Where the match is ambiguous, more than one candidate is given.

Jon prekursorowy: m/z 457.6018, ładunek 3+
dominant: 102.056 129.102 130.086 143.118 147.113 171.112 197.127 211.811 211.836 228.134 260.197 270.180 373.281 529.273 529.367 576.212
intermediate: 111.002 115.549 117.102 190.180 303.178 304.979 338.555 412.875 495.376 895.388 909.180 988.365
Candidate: GLVQISDEGVLLK (secure, 99%)
Elemental formula: C61H107N15O20 | Precursor error: +1.4 ppm | Share of listed intensity explained: 57% | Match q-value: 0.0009 | Organism: Bacillus subtilis
Assigned peaks: 102.06 -> imm(E), 129.10 -> y(1)-H2O, 130.09 -> y(1)-NH3, 143.12 -> a(2), 147.11 -> y(1), 171.11 -> b(2), 228.13 -> internal-VQ, 260.20 -> y(2), 270.18 -> b(3), 373.28 -> y(3), 529.37 -> y(5)

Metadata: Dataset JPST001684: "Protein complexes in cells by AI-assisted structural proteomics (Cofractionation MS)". The specimen is from Bacillus subtilis subsp. subtilis str. 168. Sample conditions: strain: 168. The protein sample was treated with trypsin for digestion. The instrument was Q Exactive.